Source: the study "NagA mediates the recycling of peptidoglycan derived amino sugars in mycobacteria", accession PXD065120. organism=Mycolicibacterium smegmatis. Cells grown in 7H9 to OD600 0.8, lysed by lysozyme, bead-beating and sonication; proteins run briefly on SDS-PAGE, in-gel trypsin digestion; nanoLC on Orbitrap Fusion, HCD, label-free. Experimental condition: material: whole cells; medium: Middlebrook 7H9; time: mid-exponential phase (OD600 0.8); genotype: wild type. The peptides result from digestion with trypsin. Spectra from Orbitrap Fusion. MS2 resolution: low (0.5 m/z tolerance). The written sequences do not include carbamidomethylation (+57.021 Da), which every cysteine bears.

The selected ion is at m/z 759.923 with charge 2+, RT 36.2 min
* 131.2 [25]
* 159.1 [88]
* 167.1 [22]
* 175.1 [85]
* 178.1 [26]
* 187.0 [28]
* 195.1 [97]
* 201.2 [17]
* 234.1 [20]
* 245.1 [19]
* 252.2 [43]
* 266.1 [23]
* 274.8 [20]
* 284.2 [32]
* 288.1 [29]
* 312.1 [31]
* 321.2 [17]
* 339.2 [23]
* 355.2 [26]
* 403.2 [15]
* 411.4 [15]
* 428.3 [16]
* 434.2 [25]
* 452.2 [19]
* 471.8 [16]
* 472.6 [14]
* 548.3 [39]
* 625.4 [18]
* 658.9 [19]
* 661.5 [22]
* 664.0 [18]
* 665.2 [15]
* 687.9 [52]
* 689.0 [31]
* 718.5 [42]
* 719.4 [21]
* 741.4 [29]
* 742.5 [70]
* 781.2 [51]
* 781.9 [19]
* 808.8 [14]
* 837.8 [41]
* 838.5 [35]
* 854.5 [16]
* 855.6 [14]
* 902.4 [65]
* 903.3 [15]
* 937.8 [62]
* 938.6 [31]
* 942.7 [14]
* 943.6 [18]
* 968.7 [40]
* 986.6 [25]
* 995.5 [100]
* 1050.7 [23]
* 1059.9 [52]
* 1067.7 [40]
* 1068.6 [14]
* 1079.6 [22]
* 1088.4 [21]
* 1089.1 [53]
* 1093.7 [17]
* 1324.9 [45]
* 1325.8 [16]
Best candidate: GHGSIVNITTLAAHK
Confidence in the match: very strong
PTMs: none | Formula: C66H111N21O20 | Monoisotopic mass: 1517.8314 Da | Matched intensity: 29% | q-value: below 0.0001 | Protein: Oxidoreductase, short chain dehydrogenase/reductase family protein (MSMEG_6753, A0R723) | Neutral mass: 1517.831 Da | Stretches of unproven order: G1-H2, T9-L11, H14-K15
Ions assigned:
* 131.2 [25] unknown
* 159.1 [88] unknown
* 167.1 [22] a2
* 175.1 [85] unknown
* 178.1 [26] unknown
* 187.0 [28] unknown
* 195.1 [97] b2
* 201.2 [17] unknown
* 234.1 [20] b3-H2O
* 245.1 [19] unknown
* 252.2 [43] b3
* 266.1 [23] unknown
* 274.8 [20] unknown
* 284.2 [32] y2
* 288.1 [29] unknown
* 312.1 [31] unknown
* 321.2 [17] b4-H2O
* 339.2 [23] b4
* 355.2 [26] y3
* 403.2 [15] unknown
* 411.4 [15] unknown
* 428.3 [16] unknown
* 434.2 [25] b5-H2O
* 452.2 [19] b5
* 471.8 [16] unknown
* 472.6 [14] unknown
* 548.3 [39] unknown
* 625.4 [18] y12-H2O++
* 658.9 [19] unknown
* 661.5 [22] unknown
* 664.0 [18] unknown
* 665.2 [15] unknown
* 687.9 [52] unknown
* 689.0 [31] unknown
* 718.5 [42] unknown
* 719.4 [21] unknown
* 741.4 [29] y7
* 742.5 [70] unknown
* 781.2 [51] unknown
* 781.9 [19] unknown
* 808.8 [14] unknown
* 837.8 [41] unknown
* 838.5 [35] unknown
* 854.5 [16] y8
* 855.6 [14] unknown
* 902.4 [65] unknown
* 903.3 [15] unknown
* 937.8 [62] unknown
* 938.6 [31] unknown
* 942.7 [14] unknown
* 943.6 [18] unknown
* 968.7 [40] y9
* 986.6 [25] unknown
* 995.5 [100] unknown
* 1050.7 [23] y10-NH3
* 1059.9 [52] unknown
* 1067.7 [40] y10
* 1068.6 [14] y10 iso1
* 1079.6 [22] unknown
* 1088.4 [21] unknown
* 1089.1 [53] unknown
* 1093.7 [17] b11
* 1324.9 [45] y13
* 1325.8 [16] y13 iso1